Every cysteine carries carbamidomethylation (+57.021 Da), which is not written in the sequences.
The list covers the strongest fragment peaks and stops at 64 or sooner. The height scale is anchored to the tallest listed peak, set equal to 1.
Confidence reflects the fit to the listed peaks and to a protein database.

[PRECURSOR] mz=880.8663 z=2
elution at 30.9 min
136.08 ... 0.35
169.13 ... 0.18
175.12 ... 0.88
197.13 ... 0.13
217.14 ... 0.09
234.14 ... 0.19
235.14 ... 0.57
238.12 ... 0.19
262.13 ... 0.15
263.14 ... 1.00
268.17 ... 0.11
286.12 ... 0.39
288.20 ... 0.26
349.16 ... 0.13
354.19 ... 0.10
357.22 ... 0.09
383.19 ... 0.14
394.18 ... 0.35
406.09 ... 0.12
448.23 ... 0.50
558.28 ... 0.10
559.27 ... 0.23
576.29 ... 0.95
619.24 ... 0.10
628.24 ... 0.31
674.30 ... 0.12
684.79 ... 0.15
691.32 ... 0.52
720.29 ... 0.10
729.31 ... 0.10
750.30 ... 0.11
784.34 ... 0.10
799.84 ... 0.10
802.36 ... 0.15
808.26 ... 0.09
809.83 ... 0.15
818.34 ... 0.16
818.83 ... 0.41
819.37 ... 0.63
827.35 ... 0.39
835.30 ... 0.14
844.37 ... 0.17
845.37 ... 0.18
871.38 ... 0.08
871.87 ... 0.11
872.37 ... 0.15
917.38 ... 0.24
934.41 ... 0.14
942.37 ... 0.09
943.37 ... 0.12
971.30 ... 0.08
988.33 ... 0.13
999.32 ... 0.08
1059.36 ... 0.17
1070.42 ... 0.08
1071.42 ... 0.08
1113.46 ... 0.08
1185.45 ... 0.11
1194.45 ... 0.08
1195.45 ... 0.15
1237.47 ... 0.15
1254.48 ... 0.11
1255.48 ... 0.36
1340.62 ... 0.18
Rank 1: unassigned
Observed mass: 1759.718 Da

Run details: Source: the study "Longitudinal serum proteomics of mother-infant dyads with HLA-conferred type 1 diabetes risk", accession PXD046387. Taxonomy: Homo sapiens. The protein sample was treated with trypsin for digestion. Acquired on Q Exactive HF with HCD.